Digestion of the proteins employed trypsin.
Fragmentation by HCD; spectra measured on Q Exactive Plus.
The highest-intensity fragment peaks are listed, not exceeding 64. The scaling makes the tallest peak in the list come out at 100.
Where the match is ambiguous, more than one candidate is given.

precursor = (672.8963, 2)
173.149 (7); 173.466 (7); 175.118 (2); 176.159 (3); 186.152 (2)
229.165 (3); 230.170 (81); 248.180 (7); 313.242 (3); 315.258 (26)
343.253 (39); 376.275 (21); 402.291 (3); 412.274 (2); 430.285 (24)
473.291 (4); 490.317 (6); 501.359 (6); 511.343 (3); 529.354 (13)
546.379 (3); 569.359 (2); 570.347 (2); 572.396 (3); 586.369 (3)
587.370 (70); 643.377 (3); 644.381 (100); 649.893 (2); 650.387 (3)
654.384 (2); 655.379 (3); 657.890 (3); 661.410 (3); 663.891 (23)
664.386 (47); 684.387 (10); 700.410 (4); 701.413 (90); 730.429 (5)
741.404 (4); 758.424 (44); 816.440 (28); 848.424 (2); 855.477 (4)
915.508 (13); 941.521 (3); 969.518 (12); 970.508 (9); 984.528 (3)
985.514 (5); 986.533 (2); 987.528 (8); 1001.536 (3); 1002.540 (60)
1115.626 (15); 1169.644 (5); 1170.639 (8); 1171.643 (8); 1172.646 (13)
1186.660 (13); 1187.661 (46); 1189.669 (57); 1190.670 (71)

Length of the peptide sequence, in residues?
It contains 8 residues.

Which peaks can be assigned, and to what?
230.170 (cleaved tag); 315.258 (a1); 343.253 (b1); 376.275 (y1); 402.291 (a2); 412.274 (b2-H2O); 430.285 (b2); 473.291 (y2-NH3); 490.317 (y2); 501.359 (a3); 511.343 (b3-H2O); 529.354 (b3); 569.359 (y3-H2O); 570.347 (y3-NH3); 587.370 (y3); 644.381 (b4); 663.891 (precursor-H2O^2+); 664.386 (precursor-NH3^2+); 684.387 (y4-NH3); 701.413 (y4); 730.429 (a5); 741.404 (b5-NH3); 758.424 (b5); 816.440 (y5); 855.477 (b6); 915.508 (y6); 941.521 (a7); 969.518 (b7); 984.528 (y7-H2O); 985.514 (y7-NH3); 1002.540 (y7)

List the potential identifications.
[TMT6plex]-ISVDNPNK[TMT6plex], 99%